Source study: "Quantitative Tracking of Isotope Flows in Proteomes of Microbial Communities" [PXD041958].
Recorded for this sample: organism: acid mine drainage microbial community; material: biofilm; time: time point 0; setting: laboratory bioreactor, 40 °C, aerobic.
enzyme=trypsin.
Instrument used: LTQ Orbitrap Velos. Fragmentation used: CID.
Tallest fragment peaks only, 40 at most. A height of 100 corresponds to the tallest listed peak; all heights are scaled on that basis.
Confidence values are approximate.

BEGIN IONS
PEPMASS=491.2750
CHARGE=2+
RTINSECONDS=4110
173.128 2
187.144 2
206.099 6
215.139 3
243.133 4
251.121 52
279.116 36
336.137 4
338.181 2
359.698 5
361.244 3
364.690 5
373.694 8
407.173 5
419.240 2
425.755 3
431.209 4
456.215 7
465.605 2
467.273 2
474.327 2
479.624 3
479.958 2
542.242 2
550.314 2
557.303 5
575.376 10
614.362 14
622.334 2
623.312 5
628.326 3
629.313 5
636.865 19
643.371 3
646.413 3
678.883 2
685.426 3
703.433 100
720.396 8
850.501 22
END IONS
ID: MFGATITLK - 99%
Mods: none; Formula: C45H76N10O12S; Calculated mass: 980.5365 Da; Precursor error: -1.1 ppm; Matched intensity: 67%; Bond coverage: 6 of 8; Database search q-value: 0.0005; Order taken from the database: T7-K9
Annotated peaks: 187.14 internal TI-CO; 215.14 internal TI; 251.12 a2; 279.12 b2; 336.14 b3; 361.24 y3; 407.17 b4; 425.76 y8^2; 474.33 y4; 575.38 y5; 646.41 y6; 685.43 y7-H2O; 703.43 y7; 850.50 y8